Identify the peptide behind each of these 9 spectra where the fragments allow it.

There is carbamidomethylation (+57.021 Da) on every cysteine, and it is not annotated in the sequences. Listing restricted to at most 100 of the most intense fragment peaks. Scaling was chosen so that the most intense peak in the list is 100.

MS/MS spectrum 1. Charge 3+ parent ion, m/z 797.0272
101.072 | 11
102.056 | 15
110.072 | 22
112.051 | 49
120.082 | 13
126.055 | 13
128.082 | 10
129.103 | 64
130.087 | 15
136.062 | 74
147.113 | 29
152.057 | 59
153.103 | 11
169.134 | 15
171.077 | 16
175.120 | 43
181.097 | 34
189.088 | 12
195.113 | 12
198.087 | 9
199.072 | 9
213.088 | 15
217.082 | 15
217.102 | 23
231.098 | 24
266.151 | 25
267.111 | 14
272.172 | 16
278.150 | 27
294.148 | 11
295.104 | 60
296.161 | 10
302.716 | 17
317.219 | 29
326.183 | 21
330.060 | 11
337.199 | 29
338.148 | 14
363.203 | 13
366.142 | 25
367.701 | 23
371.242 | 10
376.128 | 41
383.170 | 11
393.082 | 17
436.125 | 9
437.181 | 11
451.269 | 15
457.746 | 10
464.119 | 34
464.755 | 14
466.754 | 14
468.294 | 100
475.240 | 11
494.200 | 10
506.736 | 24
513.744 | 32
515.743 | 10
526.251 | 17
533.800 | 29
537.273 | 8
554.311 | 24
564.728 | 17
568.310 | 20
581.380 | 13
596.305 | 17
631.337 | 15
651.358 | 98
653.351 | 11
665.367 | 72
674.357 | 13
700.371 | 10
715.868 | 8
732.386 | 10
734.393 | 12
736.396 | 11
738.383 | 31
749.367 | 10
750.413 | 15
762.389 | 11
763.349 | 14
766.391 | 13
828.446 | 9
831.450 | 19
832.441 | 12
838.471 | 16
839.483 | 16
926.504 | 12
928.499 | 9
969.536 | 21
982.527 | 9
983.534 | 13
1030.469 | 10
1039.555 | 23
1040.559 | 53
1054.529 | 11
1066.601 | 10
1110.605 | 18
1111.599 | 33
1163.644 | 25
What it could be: no peptide assigned

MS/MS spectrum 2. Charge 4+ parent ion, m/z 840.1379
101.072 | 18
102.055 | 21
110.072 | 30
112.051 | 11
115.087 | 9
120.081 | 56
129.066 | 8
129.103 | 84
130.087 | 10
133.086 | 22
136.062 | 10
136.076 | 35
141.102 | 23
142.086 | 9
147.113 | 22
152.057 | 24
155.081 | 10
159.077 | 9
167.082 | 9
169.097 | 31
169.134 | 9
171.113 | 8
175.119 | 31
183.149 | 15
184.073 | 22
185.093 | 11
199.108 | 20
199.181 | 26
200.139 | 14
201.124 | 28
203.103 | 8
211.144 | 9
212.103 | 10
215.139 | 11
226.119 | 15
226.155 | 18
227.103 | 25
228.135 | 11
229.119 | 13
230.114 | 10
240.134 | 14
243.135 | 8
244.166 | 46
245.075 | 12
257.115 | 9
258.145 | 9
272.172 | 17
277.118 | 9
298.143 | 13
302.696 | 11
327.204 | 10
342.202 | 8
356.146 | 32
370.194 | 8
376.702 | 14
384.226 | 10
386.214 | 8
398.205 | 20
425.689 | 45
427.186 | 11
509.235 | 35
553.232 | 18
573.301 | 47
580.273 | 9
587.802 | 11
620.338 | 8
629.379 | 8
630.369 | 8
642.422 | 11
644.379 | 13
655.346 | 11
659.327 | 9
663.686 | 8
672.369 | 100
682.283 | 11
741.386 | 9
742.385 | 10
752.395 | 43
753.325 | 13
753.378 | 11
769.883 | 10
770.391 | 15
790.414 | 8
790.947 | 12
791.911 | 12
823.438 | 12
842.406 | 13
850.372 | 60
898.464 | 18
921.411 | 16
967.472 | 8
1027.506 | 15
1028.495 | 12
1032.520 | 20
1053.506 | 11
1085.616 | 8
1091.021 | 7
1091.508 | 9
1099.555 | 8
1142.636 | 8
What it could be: none found

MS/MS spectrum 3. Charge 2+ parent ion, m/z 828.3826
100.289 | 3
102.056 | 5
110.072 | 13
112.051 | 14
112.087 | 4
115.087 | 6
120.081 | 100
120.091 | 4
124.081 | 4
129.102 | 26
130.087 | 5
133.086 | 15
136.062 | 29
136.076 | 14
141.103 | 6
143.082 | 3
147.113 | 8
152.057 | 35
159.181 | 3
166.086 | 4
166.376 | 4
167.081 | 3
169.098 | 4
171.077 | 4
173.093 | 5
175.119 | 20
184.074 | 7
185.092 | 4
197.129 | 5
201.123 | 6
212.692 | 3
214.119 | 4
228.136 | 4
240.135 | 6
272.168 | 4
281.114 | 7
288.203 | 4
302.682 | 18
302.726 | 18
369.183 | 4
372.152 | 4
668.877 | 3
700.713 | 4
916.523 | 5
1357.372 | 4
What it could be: unidentified

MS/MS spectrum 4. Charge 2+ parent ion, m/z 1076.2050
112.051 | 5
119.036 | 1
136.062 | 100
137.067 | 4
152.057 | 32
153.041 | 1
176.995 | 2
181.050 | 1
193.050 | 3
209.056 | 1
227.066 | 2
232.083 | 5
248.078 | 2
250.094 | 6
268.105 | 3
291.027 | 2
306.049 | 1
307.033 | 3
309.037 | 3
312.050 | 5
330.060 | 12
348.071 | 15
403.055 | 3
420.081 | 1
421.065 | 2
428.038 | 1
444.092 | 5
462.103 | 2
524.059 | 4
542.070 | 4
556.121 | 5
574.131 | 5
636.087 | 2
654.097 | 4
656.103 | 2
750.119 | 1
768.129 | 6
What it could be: no peptide assigned

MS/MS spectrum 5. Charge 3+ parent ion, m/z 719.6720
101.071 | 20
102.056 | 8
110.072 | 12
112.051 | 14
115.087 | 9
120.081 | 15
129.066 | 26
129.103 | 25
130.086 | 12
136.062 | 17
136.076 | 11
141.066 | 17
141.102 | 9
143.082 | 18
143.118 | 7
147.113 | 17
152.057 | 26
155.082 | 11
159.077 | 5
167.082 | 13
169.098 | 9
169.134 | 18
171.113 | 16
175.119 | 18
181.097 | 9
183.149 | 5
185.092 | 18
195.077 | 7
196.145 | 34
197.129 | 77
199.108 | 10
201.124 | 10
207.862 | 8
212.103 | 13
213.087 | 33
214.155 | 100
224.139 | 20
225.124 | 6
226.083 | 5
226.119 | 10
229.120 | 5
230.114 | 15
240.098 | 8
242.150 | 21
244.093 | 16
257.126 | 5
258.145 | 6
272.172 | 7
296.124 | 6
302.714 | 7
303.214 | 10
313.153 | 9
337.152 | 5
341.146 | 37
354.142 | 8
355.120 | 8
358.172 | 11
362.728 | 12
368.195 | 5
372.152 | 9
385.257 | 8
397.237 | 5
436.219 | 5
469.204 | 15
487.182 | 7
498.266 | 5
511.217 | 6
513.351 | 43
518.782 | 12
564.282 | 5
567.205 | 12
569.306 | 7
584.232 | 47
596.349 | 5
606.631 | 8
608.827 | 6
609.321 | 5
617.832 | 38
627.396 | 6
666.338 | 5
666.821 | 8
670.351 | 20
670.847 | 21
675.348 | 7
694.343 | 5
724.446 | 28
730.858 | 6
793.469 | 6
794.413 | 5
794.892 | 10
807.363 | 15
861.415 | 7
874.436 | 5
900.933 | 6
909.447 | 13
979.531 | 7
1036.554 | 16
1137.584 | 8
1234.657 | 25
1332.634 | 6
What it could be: none found

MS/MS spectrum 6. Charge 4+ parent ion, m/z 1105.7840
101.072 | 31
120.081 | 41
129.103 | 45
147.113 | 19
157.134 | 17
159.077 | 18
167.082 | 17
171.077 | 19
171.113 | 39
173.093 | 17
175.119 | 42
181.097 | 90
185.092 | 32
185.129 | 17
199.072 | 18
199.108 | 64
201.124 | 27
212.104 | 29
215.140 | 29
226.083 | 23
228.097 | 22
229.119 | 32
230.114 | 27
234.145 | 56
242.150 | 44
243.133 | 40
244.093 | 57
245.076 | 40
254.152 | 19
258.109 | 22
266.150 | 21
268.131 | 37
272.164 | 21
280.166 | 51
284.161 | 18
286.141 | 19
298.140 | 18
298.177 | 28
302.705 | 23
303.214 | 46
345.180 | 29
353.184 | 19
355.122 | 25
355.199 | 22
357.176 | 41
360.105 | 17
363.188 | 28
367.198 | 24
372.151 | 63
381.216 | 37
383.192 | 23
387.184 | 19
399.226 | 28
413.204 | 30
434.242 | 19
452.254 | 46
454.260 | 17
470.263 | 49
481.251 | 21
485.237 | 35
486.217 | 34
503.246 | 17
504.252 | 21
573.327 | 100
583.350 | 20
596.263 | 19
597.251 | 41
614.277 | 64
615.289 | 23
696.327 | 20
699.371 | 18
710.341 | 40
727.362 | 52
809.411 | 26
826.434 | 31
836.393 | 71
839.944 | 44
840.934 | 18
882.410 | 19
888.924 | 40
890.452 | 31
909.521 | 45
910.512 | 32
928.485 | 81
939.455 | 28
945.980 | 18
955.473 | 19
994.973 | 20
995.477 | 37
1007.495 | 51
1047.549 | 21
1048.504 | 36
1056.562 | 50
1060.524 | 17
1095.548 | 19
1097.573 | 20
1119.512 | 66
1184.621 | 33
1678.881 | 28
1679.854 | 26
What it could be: no peptide assigned

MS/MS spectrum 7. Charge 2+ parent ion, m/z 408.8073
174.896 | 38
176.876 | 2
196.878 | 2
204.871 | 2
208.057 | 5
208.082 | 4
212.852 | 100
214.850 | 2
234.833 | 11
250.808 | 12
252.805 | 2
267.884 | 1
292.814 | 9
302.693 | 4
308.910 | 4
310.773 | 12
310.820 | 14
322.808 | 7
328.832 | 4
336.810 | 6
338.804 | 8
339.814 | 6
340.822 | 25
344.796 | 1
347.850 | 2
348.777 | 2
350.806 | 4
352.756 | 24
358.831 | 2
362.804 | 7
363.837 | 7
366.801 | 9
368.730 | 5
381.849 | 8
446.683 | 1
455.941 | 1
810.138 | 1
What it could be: not identified

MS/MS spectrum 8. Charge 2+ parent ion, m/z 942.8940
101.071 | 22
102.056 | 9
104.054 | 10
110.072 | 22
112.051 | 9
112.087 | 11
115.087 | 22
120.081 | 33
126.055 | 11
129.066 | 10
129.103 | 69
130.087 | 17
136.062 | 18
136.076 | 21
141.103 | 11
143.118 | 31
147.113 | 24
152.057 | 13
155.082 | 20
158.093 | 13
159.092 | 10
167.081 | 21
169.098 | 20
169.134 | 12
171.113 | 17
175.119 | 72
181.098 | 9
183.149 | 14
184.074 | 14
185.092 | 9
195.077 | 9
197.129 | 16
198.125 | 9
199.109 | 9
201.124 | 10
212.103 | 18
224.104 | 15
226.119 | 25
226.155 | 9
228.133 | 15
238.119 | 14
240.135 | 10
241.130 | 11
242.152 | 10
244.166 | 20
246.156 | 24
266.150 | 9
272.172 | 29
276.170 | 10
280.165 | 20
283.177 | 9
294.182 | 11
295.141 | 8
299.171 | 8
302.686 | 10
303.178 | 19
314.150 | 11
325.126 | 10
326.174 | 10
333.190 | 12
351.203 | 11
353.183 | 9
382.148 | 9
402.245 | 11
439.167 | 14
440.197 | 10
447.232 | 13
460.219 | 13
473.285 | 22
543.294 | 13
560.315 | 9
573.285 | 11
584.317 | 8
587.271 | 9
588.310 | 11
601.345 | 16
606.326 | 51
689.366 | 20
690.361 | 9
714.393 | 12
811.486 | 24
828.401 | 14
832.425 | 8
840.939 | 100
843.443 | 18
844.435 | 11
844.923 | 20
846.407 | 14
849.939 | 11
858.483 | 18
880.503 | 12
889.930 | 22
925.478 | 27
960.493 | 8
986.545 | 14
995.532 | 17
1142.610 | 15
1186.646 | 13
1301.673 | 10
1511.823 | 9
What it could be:
  AAMS[Phospho]PFKMPGT[Phospho]PGTGFK (firm, 98%)
Calculated mass: 1883.7752 Da; Intensity explained: 21%; Protein: Uncharacterized protein (NCU07445, Q7SF09)
Assigned peaks:
ion	m/z
imm. M	104.054
a2	115.087
imm. F	120.081
y1-H2O	129.103
y1-NH3	130.087
y1	147.113
y2-H2O	276.170
y2	294.182
y3-H2O	333.190
y3	351.203
b5-H3PO4	440.197
b6-H3PO4	587.271
y6-H2O	588.310
y6	606.326
y7-H3PO4	689.366
y9-H3PO4	843.443
b8-H3PO4	846.407

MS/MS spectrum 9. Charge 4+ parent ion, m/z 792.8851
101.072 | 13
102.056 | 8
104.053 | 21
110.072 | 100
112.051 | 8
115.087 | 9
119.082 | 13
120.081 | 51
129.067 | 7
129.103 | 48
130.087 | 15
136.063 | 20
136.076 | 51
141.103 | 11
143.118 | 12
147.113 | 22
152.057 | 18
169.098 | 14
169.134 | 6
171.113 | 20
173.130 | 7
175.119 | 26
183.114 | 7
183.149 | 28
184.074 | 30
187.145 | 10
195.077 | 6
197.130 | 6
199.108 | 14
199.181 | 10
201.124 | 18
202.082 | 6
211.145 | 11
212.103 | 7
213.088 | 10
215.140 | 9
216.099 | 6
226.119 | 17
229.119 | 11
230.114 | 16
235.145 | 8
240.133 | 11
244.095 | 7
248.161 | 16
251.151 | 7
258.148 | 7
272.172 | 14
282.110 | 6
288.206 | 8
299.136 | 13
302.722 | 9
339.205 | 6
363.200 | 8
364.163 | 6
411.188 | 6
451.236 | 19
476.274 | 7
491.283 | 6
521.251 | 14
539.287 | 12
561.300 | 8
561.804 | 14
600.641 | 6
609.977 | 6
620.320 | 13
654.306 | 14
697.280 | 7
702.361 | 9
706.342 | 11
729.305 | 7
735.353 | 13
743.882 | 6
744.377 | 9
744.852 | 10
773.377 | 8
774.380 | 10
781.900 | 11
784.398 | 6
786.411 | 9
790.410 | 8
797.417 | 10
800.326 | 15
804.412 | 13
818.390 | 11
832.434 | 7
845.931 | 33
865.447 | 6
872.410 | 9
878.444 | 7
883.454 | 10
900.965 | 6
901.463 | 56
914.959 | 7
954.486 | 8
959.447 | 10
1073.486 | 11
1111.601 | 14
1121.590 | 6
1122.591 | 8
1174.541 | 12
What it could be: not identified

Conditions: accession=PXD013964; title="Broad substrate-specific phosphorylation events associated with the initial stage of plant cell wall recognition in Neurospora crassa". Sample from Neurospora crassa. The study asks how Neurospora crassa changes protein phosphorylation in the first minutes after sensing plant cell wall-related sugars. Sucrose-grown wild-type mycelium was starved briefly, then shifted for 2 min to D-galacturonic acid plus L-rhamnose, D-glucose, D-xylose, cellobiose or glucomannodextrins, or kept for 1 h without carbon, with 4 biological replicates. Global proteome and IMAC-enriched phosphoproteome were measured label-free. The digest was prepared with trypsin. Spectra from Q Exactive.